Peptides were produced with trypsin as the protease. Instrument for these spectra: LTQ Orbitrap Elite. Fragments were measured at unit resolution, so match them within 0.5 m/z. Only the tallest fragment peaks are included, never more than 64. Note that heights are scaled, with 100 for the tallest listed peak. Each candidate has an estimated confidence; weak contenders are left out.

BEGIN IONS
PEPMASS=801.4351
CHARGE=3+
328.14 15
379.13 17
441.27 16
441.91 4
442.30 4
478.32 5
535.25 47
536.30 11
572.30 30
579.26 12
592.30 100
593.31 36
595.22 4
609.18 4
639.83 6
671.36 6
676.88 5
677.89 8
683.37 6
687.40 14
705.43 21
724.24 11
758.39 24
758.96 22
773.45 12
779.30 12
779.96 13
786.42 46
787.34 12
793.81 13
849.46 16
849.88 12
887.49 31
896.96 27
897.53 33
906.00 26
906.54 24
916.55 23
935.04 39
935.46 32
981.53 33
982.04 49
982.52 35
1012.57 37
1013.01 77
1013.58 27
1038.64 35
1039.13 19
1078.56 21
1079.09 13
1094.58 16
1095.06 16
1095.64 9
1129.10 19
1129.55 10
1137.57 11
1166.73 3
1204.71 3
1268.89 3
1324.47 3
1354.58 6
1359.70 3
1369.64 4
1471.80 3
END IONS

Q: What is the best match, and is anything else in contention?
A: DVLLMDVTPLSLGIETLGGVMTK (near certain, 99%)

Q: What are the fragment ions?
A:
592.30: y6
1013.01: b20 2+
535.25: y5
786.42: b7
593.31: y6 iso1
981.53: y19 2+
935.46: y9
887.49: b8
572.30: b5
896.96: b17-H2O 2+
906.00: b17 2+
758.39: y15 2+ or a7
705.43: y7
1078.56: b21 2+
379.13: y3
441.27: b4
849.46: b16 2+ or y17-H2O 2+
1095.06: y21 2+
328.14: b3
687.40: b6 or y7-H2O
787.34: b7 iso1
536.30: y5 iso1
677.89: b13 2+
1354.58: b13
478.32: y4
1166.73: b11-H2O

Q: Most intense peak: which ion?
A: m/z 592.30 represents y6, namely the last 6 residues (GGVMTK), charge 1+.